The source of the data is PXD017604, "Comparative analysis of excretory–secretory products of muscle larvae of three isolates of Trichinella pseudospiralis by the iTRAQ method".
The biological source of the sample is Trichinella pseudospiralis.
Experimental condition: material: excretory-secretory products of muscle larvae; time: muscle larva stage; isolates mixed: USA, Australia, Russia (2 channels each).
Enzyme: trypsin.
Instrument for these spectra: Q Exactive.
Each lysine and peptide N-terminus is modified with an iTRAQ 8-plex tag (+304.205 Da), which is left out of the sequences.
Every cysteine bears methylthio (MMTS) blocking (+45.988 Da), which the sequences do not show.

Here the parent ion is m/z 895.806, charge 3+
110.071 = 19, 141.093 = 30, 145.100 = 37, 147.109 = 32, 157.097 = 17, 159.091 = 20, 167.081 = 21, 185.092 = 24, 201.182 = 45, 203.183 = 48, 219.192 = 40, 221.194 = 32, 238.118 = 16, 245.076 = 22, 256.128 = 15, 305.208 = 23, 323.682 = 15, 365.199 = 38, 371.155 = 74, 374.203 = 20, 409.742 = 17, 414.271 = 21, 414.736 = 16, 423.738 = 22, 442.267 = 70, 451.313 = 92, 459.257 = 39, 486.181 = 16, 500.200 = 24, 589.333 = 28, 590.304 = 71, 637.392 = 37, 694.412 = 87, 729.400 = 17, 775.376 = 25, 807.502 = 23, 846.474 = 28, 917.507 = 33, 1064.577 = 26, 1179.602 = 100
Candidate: HFGTVAFDPSAN[+0.9840]ELSLGWK (good, 95%)
Chemical formula: C110[13C]14H185N29[15N]2O35; Cleavages seen: 13 of 18; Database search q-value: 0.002; Order not fixed by the main ion series: P9-N12, E13-S15
Peak annotations: 110.071 (imm H); 157.097 (internal PS-CO); 159.091 (imm W); 167.081 (internal PS-H2O); 185.092 (internal PS); 238.118 (internal PSA-H2O); 245.076 (internal N[+0.9840]E); 256.128 (internal PSA); 305.208 (whole tag); 323.682 (b3^2); 365.199 (b4-H2O^2); 371.155 (internal DPSA); 374.203 (b4^2); 414.271 (a1); 414.736 (b5-H2O^2); 423.738 (b5^2); 442.267 (b1); 451.313 (y1); 459.257 (b6^2); 589.333 (b2); 590.304 (b8^2); 637.392 (y2); 694.412 (y3); 729.400 (b4-H2O); 775.376 (b12^2); 807.502 (y4); 846.474 (b5); 917.507 (b6); 1064.577 (b7); 1179.602 (b8)